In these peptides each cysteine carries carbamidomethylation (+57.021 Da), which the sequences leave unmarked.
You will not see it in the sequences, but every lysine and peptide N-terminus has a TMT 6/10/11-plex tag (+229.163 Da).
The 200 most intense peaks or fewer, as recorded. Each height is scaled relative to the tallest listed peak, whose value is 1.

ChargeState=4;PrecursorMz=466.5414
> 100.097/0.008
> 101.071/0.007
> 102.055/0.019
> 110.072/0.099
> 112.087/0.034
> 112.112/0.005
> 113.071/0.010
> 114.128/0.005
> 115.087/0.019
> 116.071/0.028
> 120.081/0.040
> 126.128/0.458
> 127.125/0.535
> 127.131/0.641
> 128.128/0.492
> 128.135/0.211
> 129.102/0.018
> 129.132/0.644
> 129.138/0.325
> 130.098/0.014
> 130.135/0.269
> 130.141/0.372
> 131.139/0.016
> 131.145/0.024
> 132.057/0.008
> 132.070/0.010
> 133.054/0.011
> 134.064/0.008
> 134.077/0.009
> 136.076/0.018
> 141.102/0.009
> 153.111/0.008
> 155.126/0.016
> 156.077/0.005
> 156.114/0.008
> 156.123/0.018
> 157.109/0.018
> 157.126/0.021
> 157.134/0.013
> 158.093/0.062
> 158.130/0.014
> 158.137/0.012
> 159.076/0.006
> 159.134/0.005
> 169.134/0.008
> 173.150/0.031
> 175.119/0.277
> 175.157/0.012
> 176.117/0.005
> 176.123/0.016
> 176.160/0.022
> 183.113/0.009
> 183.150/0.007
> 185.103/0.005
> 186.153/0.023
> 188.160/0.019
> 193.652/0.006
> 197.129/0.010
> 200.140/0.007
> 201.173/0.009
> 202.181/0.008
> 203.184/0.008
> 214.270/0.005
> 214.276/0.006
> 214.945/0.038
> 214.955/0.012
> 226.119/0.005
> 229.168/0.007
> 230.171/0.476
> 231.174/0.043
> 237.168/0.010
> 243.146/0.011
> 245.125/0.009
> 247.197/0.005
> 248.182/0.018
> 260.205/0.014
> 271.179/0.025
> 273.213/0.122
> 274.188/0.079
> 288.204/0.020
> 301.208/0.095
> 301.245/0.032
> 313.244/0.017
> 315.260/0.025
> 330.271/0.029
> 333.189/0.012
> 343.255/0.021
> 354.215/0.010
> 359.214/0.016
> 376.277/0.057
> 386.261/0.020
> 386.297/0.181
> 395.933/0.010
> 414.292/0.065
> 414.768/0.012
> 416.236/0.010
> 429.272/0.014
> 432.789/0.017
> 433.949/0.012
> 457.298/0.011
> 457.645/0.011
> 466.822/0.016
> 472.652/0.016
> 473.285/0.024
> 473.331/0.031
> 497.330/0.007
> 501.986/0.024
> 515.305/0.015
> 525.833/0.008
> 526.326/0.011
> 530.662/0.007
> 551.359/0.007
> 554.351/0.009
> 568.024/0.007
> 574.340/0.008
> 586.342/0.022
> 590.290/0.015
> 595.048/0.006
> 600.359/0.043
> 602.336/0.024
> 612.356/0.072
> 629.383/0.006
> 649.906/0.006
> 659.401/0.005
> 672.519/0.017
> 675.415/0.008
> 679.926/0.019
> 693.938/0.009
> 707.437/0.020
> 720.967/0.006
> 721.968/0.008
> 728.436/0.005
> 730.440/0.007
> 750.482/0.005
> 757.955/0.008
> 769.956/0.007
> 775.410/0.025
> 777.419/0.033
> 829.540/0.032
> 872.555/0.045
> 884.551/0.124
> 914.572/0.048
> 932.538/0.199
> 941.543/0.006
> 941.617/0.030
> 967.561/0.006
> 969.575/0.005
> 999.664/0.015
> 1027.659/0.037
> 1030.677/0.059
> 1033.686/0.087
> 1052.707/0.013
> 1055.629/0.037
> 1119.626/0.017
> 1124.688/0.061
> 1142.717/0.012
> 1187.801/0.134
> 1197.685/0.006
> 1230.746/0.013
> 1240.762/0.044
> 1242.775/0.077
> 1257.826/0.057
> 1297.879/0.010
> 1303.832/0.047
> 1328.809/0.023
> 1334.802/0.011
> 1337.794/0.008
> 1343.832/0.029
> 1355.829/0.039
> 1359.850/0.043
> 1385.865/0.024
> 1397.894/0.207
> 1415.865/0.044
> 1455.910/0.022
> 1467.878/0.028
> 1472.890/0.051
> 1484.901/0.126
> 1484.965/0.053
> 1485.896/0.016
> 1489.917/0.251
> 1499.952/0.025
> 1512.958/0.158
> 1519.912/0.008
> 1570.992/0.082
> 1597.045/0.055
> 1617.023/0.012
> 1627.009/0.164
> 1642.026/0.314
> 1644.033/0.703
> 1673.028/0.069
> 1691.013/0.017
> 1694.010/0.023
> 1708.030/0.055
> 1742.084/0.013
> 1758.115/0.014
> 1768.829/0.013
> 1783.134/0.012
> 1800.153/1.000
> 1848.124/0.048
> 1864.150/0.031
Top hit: AIM[Oxidation]DKKANIR
Conf.: 0.90
Formula: C73[13C]12H150N19[15N]3O21S; Calculated monoisotopic mass: 1862.1380 Da; Precursor error: -0.8 ppm; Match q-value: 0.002; Protein match: Elongation factor 2 (EEF2, P13639); Protein's organism: Homo sapiens; Measured neutral mass: 1862.136 Da; Order not fixed by the main ion series: M3-D4, A7-N8
Peak identities: imm(R-NH3) 112.087, reporter 126.128, reporter 127.125, reporter 127.131, reporter 128.128, reporter 128.135, reporter 129.132, reporter 129.138, reporter 130.135, reporter 130.141, reporter 131.139, reporter 131.145, y1-H2O 157.109, y1-NH3 158.093, y1 175.119, y1 iso1 176.123, cleaved tag 230.171, cleaved tag iso1 231.174, y2-NH3 271.179, a1 273.213, y2 288.204, b1 301.208, a2 386.297, b2 414.292, y4 473.285, b3-CH4SO 497.330, b4-CH4SO 612.356, y6 1187.801, y8-CH4SO 1385.865

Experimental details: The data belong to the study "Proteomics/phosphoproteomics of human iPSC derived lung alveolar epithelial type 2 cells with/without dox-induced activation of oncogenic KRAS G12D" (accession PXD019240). Origin (species): Homo sapiens. The sample: strain: iPSC line with NKX2-1 GFP and SFTPC tdTomato reporters; material: iPSC-derived alveolar epithelial type 2 cells; genotype: doxycycline-inducible KRAS G12D in AAVS1; extract: whole proteome; tmt mix: doxycycline vs vehicle. The peptides come from proteins digested with trypsin. The mass spectrometer used for acquisition was Q Exactive HF-X. Where isotope peaks gave a fragment's charge, it was converted to its singly charged m/z.